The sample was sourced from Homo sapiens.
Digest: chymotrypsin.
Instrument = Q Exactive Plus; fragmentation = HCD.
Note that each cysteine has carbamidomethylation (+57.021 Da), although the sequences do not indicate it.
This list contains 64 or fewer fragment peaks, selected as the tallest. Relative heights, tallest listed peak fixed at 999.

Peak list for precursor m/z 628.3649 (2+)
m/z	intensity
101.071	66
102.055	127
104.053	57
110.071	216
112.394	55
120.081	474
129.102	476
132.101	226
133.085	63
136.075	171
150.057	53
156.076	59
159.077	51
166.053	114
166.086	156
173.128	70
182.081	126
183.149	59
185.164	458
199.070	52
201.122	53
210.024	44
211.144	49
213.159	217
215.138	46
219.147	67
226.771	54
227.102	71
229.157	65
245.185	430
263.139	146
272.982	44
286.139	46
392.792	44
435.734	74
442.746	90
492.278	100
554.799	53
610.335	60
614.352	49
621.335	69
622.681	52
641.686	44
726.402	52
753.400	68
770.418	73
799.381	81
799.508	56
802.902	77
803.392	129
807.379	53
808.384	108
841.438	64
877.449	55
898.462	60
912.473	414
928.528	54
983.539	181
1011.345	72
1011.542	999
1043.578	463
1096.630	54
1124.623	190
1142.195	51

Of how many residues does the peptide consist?
11 amino acid residues.

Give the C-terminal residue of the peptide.
That is leucine or isoleucine (L/I).

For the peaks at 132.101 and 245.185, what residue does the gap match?
The residue matching the gap of 113.084 is leucine or isoleucine (L/I), residue mass 113.084.

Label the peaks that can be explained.
132.101 -> y1 +L, 245.185 -> y2 +L, 799.508 -> y7, 1043.578 -> y9 +DE, 213.159 -> b2 +LV, 726.402 -> b6, 841.438 -> b7 +D, 912.473 -> b8 +A, 1011.542 -> b9 +V, 1124.623 -> b10 +L, 185.164 -> a2, 1096.630 -> a10, 286.139 -> int(DAV), 102.055 -> E immonium

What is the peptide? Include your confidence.
LVDELRDAVLL [0.99]

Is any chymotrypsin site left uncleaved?
3 altogether: after L1, L5 and L10.